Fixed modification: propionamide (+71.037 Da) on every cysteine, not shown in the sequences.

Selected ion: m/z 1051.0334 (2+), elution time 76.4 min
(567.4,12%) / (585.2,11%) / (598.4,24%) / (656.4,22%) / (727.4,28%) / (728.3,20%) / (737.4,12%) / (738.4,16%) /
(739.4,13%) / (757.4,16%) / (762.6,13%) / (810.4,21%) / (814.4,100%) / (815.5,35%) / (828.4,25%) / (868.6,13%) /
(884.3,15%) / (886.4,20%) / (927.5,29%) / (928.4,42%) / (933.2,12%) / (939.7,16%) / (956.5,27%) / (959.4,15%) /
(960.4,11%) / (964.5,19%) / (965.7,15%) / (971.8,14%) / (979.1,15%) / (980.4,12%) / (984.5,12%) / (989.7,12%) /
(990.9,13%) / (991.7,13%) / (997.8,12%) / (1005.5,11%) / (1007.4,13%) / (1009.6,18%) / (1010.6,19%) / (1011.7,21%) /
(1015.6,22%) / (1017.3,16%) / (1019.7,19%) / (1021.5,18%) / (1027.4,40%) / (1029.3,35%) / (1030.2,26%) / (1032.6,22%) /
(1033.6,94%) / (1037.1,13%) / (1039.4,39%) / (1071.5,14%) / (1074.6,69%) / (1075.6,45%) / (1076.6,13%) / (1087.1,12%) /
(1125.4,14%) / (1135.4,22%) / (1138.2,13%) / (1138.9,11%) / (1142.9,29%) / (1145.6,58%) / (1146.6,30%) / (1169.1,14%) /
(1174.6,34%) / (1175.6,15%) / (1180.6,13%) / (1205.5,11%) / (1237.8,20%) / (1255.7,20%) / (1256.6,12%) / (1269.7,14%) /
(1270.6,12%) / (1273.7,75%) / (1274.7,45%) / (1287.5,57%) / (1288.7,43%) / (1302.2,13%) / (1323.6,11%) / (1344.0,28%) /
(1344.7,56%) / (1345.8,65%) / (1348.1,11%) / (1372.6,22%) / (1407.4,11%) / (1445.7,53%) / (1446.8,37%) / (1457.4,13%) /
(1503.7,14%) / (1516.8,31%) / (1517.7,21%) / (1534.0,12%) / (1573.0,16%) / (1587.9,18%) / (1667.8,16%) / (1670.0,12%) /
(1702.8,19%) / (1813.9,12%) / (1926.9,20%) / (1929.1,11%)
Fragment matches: b6 at 585.2; y4 at 598.4; b7 at 656.4; y5 at 727.4; b8 at 757.4; b9-H2O at 810.4; y6 at 814.4; y6 iso1 at 815.5; b9 at 828.4; y7 at 927.5; b10 at 956.5; b11 at 1027.4; y8 at 1074.6; y8 iso1 at 1075.6; y9 at 1145.6; y9 iso1 at 1146.6; b12 at 1174.6; b12 iso1 at 1175.6; b13-H2O at 1269.7; b13-H2O iso1 at 1270.6; y10 at 1273.7; y10 iso1 at 1274.7; y11 at 1344.7; y12 at 1445.7; y12 iso1 at 1446.8; b15 at 1503.7; y13 at 1516.8; y13 iso1 at 1517.7; y14 at 1587.9; y15 at 1702.8; b17 at 1813.9; b18 at 1926.9
Sequence: DLGIDAATAQAFISEYFLR [confident, 99%]
Chemical formula: C96H145N23O30
Calculated mass: 2100.0528 Da
Share of listed intensity explained: 45%
Bond coverage: 14 of 18

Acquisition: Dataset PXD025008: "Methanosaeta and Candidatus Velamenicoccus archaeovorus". Conditions of this sample: run type: fraction series; organism: Methanosaeta and Candidatus Velamenicoccus archaeovorus (enrichment culture); material: cells; medium: methanogenic medium with limonene as carbon source; extract: 10 000 S pellet (10kS cells); fraction: gel slice 02. For digestion, trypsin was used. The mass spectrometer used was LTQ Orbitrap Velos, with CID as the fragmentation method. Fragments were measured at unit resolution, so match them within 0.5 m/z.